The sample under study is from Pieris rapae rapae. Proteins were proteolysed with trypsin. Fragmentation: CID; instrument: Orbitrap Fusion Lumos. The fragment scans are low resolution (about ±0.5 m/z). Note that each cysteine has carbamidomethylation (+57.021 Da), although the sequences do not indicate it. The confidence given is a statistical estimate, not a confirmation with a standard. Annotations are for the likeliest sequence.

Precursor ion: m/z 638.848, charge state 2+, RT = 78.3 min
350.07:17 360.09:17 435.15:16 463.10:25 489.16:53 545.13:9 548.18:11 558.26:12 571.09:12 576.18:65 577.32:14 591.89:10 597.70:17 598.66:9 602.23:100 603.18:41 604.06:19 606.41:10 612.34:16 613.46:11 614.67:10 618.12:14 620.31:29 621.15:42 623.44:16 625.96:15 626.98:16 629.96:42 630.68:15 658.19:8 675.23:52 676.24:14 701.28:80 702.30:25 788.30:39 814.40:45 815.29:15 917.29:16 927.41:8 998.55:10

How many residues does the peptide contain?
It has 11 residues.

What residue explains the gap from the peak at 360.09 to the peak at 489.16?
They sit 129.07 apart, and that matches glutamate (E) (residue mass 129.04).

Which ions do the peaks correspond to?
350.07	b3
360.09	y3
435.15	a4
463.10	b4
489.16	y4
548.18	a5 or y10-H2O++
558.26	b5-H2O
576.18	b5
577.32	b5 isotope
602.23	y5
603.18	y5 isotope
629.96	precursor-H2O++
675.23	b6
676.24	b6 isotope
701.28	y6
702.30	y6 isotope
788.30	b7
814.40	y7
815.29	y7 isotope
917.29	b8
927.41	y8
998.55	y9

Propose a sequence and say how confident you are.
YDALLVIENAR, 99%

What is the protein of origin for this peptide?
Hemolin (PIBRA_LOCUS14190, A0A9P0XKL2, Pieris brassicae), residues 2385 to 2395; the same sequence is also encoded elsewhere (other genes: 1).

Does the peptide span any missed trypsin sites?
No missed sites.

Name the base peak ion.
That's y5 at m/z 602.23, in other words the last 5 residues (IENAR), charge 1+.